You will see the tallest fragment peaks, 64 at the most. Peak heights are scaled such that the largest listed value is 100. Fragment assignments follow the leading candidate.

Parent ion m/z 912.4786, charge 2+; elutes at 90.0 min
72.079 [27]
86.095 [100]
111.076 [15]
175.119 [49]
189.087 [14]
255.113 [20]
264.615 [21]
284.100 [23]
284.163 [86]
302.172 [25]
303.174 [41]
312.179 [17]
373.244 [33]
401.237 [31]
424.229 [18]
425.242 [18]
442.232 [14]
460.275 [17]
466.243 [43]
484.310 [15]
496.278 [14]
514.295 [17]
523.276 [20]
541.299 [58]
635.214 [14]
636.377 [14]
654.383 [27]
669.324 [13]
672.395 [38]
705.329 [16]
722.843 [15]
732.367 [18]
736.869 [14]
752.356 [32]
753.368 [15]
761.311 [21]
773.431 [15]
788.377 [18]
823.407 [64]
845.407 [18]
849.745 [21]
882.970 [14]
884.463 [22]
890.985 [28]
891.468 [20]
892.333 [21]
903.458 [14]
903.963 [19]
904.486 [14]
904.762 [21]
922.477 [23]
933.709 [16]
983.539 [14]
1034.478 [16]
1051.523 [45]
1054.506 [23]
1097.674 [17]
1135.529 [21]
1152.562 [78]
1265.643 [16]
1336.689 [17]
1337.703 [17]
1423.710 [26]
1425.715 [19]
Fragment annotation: 72.079 = immonium V, 86.095 = immonium L/I, 175.119 = y1, 189.087 = b2, 284.163 = b3-H2O, 302.172 = b3, 303.174 = y2, 373.244 = a4, 401.237 = b4, 466.243 = y3, 541.299 = b6-H2O, 654.383 = b7-H2O, 672.395 = b7, 752.356 = y5, 773.431 = b8, 823.407 = y6, 884.463 = b9-H2O, 903.458 = parent-H2O²⁺, 903.963 = parent-NH3²⁺, 922.477 = y7, 983.539 = b10-H2O, 1034.478 = y8-NH3, 1051.523 = y8, 1135.529 = y9-NH3, 1152.562 = y9, 1265.643 = y10, 1336.689 = y11, 1337.703 = y11 13C, 1423.710 = y12
Assignment: STIVSAITEVADK(carb)YQR
Confidence: 90%
Other possibilities: none in contention
Molecular formula: C78H130N22O28
Calculated monoisotopic mass: 1822.9425 Da
Cleavages seen: 13 of 15
From protein: CBS domain-containing protein (cbs, I3R769)
Taxon: Haloferax mediterranei
Measured neutral mass: 1822.943 Da

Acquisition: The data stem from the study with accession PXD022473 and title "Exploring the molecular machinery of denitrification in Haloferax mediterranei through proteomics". The biological material was derived from Haloferax mediterranei ATCC 33500. Sample conditions: strain: R-4 (ATCC 33500); material: membrane fraction (detergent micelles); genotype: wild type; treatment: anaerobic with 50 mM nitrate (denitrifying); time: 6 days anaerobic incubation; medium: 20% salt water with 0.5% yeast extract; extract: Triton X-100 solubilised membrane proteins; method: reversed-phase peptide LC, positive ESI QTOF, Auto MS/MS. The protease here was trypsin. The peptide ions were fragmented by CID.